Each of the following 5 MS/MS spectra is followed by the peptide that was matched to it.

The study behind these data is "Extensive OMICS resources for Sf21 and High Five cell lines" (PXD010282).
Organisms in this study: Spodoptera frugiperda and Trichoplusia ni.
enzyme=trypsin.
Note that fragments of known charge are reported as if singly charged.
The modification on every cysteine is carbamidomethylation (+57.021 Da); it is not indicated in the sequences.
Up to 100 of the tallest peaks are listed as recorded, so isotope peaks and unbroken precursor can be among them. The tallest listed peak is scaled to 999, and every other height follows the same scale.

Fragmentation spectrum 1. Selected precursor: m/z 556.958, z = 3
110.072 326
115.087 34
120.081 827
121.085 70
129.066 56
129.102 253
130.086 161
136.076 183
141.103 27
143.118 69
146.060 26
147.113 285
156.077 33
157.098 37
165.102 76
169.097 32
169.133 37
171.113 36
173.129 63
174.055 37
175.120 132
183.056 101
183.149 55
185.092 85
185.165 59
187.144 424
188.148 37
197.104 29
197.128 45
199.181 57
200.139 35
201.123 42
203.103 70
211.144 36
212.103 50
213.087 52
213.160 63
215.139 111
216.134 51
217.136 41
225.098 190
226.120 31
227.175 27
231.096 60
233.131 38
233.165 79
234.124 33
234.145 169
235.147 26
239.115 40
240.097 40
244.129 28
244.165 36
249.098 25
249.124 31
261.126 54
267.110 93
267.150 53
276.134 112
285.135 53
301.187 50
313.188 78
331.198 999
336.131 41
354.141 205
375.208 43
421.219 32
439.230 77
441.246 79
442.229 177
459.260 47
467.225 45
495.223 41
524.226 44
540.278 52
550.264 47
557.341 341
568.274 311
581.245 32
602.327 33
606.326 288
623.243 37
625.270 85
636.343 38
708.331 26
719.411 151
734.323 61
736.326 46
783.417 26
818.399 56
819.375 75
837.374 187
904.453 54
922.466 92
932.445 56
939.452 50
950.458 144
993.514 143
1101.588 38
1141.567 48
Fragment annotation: 147.11 (y1 +K); 234.15 (y2 +S); 331.20 (y3 +P); 459.26 (y4 +Q); 606.33 (y5 +F); 719.41 (y6 +I); 1101.59 (y10); 215.14 (b2 +TL); 439.23 (b4 +SH); 568.27 (b5 +E); 837.37 (b8 +PDG); 950.46 (b9 +L); 129.10 (y1-18); 130.09 (y1-17); 216.13 (y2-18); 313.19 (y3-18); 157.10 (y3-18^2); 441.25 (y4-18); 442.23 (y4-17); 197.13 (b2-18); 421.22 (b4-18); 550.26 (b5-18); 932.45 (b9-18); 187.14 (a2); 540.28 (a5); 922.47 (a9); 143.12 (GL-28 internal); 171.11 (GL internal); 173.13 (LS-28 internal); 185.09 (PS internal); 197.10 (SH-28 internal); 199.18 (LI-28 internal); 201.12 (LS internal); 213.09 (PD internal); 225.10 (SH internal); 226.12 (QP internal); 227.18 (LI internal); 239.12 (HE-28 internal); 249.10 (HE-18 internal); 267.11 (HE internal); 276.13 (FQ internal); 336.13 (SHE-18 internal); 354.14 (SHE internal); 467.23 (LSHE internal); 110.07 (imm(H)); 120.08 (imm(F)); 121.09 (imm(F) isotope); 188.15 (a2 isotope); 235.15 (y2 isotope)
Plausible peptides:
1) TLSHEPDGLIFQPSK: 0.99

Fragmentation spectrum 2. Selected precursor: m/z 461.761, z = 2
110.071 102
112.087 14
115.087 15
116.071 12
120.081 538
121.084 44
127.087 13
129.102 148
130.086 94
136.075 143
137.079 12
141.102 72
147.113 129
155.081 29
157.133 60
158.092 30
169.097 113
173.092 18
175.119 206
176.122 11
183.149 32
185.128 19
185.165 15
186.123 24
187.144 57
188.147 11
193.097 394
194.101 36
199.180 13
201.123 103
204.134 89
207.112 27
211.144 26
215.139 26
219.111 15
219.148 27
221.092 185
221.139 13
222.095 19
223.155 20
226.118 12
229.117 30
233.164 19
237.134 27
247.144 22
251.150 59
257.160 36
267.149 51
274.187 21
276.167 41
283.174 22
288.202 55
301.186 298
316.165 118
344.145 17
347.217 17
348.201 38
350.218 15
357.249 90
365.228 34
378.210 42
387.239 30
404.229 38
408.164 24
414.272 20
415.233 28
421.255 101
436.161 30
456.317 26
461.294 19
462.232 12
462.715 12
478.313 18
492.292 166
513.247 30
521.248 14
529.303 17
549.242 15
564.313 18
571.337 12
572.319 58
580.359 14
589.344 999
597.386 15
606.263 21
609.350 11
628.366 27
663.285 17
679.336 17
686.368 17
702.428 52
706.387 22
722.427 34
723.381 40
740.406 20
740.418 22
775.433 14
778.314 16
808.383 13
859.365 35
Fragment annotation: 175.12 (y1 +R); 274.19 (y2 +V); 421.26 (y3 +F); 492.29 (y4 +A); 589.34 (y5 +P); 702.43 (y6 +I); 221.09 (b2 +GY); 158.09 (y1-17); 257.16 (y2-17); 404.23 (y3-17); 572.32 (y5-17); 316.17 (b3-18); 193.10 (a2); 141.10 (PA-28 internal); 169.10 (PA internal); 183.15 (IP-28 internal); 211.14 (IP internal); 219.11 (AF internal); 219.15 (FV-28 internal); 247.14 (FV internal); 415.23 (PAFV internal); 112.09 (imm(R-17)); 120.08 (imm(F)); 136.08 (imm(Y)); 121.08 (imm(F) isotope); 137.08 (imm(Y) isotope); 176.12 (y1 isotope); 194.10 (a2 isotope); 222.10 (b2 isotope)
Plausible peptides:
1) GYIPAFVR: 0.99

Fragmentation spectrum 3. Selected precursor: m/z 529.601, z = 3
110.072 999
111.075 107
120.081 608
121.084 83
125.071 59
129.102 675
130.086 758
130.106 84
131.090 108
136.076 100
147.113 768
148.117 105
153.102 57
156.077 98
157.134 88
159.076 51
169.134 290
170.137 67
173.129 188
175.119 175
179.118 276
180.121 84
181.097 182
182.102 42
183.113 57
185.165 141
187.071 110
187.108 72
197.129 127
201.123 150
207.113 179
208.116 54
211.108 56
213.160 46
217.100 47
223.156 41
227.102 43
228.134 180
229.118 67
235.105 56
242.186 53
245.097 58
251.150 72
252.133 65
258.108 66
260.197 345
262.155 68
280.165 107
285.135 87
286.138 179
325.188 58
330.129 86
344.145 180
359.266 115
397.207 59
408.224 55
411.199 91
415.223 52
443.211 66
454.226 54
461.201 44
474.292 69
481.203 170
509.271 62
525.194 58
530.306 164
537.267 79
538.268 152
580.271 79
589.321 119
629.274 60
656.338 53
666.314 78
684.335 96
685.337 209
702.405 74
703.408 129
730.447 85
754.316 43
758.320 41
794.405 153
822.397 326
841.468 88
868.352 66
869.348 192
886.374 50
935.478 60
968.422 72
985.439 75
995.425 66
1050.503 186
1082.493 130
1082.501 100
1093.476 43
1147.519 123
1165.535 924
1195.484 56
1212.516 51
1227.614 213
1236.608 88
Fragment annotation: 147.11 (y1 +K); 260.20 (y2 +L); 359.27 (y3 +V); 474.29 (y4 +D); 589.32 (y5 +D); 702.41 (y6 +L); 245.10 (b2 +M(+15.99)P); 129.10 (y1-18); 130.09 (y1-17); 242.19 (y2-18); 181.10 (b2-64); 280.17 (b3-64); 408.22 (b4-64); 537.27 (b5-64); 684.34 (b6-64); 217.10 (a2); 325.19 (PVQ internal); 330.13 (DDV internal); 344.15 (LDD internal); 443.21 (LDDV internal); 481.20 (HLDD internal); 110.07 (imm(H)); 120.08 (imm(F)); 111.08 (imm(H) isotope); 121.08 (imm(F) isotope); 130.11 (y1-18 isotope); 131.09 (y1-17 isotope); 148.12 (y1 isotope); 182.10 (b2-64 isotope)
Plausible peptides:
1) M(+15.99)PVQEFHLDDVLK: 0.99

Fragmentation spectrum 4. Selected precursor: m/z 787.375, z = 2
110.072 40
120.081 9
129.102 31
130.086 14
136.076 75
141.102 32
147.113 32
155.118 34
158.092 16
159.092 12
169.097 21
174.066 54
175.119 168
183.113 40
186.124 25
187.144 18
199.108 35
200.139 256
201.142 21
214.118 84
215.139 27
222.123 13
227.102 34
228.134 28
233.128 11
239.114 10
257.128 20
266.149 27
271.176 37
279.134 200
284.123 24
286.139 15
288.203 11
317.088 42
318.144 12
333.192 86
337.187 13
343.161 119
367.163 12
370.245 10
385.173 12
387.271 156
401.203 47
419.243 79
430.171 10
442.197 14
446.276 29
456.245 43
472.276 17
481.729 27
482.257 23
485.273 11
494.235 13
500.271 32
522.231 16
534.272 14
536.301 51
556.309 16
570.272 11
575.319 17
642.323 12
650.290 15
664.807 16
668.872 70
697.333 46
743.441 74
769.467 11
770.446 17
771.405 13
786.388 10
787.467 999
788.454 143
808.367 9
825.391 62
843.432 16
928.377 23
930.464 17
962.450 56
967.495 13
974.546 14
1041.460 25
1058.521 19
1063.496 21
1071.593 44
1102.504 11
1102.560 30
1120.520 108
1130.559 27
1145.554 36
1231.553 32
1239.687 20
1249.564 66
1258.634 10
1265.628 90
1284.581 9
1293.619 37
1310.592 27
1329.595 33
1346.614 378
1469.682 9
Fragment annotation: 175.12 (y1 +R); 419.24 (y3 +LM); 534.27 (y4 +D); 697.33 (y5 +Y); 825.39 (y6 +Q); 962.45 (y7 +H); 481.73 (y7^2); 1063.50 (y8 +T); 1120.52 (y9 +G); 1249.56 (y10 +E); 1346.61 (y11 +P); 228.13 (b2 +NI); 158.09 (y1-17); 808.37 (y6-17); 1102.50 (y9-18); 1231.55 (y10-18); 1329.60 (y11-17); 664.81 (y11-18^2); 200.14 (a2); 284.12 (PEG internal); 385.17 (PEGT internal); 522.23 (PEGTH internal); 650.29 (PEGTHQ internal); 110.07 (imm(H)); 136.08 (imm(Y)); 201.14 (a2 isotope)
Plausible peptides:
1) NIPEGTHQYDLMR: 0.98

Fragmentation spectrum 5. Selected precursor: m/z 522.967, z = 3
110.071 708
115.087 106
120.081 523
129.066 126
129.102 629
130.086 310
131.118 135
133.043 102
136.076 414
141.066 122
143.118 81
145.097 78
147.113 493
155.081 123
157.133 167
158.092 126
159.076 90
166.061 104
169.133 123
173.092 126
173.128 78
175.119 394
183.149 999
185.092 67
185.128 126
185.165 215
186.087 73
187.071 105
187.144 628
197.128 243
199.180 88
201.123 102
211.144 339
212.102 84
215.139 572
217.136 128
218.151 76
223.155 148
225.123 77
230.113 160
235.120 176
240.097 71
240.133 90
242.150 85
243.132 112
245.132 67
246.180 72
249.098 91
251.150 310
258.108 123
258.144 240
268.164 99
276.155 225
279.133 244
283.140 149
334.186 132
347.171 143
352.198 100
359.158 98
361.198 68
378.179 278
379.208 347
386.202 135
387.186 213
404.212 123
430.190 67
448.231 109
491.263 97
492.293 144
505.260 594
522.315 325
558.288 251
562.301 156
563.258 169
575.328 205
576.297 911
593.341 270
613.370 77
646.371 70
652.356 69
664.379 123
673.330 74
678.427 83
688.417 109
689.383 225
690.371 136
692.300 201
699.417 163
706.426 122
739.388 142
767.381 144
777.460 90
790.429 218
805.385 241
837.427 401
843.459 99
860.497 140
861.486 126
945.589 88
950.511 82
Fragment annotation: 147.11 (y1 +K); 276.16 (y2 +E); 404.21 (y3 +Q); 505.26 (y4 +T); 576.30 (y5 +A); 689.38 (y6 +L); 790.43 (y7 +T); 242.15 (b2 +LQ); 379.21 (b3 +H); 492.29 (b4 +L); 593.34 (b5 +T); 706.43 (b6 +I); 777.46 (b7 +A); 646.37 (b12^2); 129.10 (y1-18); 130.09 (y1-17); 258.14 (y2-18); 386.20 (y3-18); 387.19 (y3-17); 558.29 (y5-18); 843.46 (y8-18); 225.12 (b2-17); 361.20 (b3-18); 575.33 (b5-18); 688.42 (b6-18); 860.50 (b8-18); 861.49 (b8-17); 678.43 (a6); 334.19 (HLT-18 internal); 352.20 (HLT internal); 359.16 (TQE internal); 430.19 (ATQE internal); 110.07 (imm(H))
Plausible peptides:
1) LQHLTIATLATQEK: 0.99